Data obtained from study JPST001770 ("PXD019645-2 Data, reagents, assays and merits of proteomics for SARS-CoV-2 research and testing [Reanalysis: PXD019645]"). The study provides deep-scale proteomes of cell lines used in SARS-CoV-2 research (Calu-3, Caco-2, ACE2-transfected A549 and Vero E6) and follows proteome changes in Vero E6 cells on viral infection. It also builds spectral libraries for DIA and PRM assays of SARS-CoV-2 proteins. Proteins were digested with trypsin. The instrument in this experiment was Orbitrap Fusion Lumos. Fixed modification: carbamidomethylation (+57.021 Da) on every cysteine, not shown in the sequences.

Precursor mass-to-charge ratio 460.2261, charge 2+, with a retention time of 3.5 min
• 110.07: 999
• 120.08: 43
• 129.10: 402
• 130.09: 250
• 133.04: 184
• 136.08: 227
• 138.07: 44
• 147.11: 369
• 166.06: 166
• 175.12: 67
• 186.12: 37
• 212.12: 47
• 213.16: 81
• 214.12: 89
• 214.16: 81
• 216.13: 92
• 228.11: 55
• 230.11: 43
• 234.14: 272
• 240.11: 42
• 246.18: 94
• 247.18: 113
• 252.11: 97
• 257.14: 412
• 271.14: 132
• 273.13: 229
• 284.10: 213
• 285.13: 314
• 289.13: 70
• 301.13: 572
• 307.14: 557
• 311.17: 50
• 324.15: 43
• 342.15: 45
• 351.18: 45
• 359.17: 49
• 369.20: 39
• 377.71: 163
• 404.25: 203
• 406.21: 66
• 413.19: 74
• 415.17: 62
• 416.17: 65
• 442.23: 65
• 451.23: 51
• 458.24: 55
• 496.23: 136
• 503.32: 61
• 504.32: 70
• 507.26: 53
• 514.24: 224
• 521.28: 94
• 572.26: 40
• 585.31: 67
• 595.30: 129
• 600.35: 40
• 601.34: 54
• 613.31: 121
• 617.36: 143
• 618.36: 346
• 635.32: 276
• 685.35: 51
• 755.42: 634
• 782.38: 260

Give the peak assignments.
mz,ion
110.07,H immonium
120.08,F immonium
129.10,y(1)-H2O
130.09,y(1)-NH3
133.04,C(cam) immonium
147.11,y(1)
230.11,int GAT
257.14,a(2)
285.13,b(2)
289.13,y(2)-H2O
307.14,y(2)
324.15,b(3)-H2O
342.15,b(3)
406.21,y(3)
413.19,b(4)
496.23,b(5)-H2O
507.26,y(4)
514.24,b(5)
585.31,a(6)
595.30,b(6)-H2O
613.31,b(6)
635.32,y(6)
782.38,y(7)

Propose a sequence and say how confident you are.
HFGATVCK [99%]